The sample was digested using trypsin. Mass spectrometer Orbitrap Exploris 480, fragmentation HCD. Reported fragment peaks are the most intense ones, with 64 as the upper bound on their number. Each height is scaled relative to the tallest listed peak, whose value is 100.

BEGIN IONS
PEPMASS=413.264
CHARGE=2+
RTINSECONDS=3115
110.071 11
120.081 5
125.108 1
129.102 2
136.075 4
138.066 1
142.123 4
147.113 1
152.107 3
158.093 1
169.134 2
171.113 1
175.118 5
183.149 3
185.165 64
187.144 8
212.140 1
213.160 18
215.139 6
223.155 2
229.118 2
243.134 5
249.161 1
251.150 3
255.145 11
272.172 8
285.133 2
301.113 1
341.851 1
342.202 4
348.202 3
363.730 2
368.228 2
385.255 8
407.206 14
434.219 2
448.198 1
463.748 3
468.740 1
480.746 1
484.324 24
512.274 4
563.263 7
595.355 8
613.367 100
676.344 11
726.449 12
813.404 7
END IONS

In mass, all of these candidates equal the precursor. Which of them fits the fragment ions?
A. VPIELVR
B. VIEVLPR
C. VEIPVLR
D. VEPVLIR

Candidate B: VIEVLPR. b and y ions with a match: 3 for A, 9 for B, 6 for C and 4 for D.

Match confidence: 99%
Explained peaks: y1-NH3 at 158.093 | y1 at 175.118 | a2 at 185.165 | b2 at 213.160 | internal-EV at 229.118 | internal-IE at 243.134 | y2-NH3 at 255.145 | y2 at 272.172 | b3 at 342.202 | y6 2+ at 363.730 | y3-NH3 at 368.228 | y3 at 385.255 | y4 at 484.324 | y5-H2O at 595.355 | y5 at 613.367 | y6 at 726.449
Likely interfering peptide: LTPLHLEMQR, charge 3, m/z 413.23; its peaks: b2 at 215.139 | y3 at 434.219 | y4 at 563.263 | y5 at 676.344 | y6 at 813.404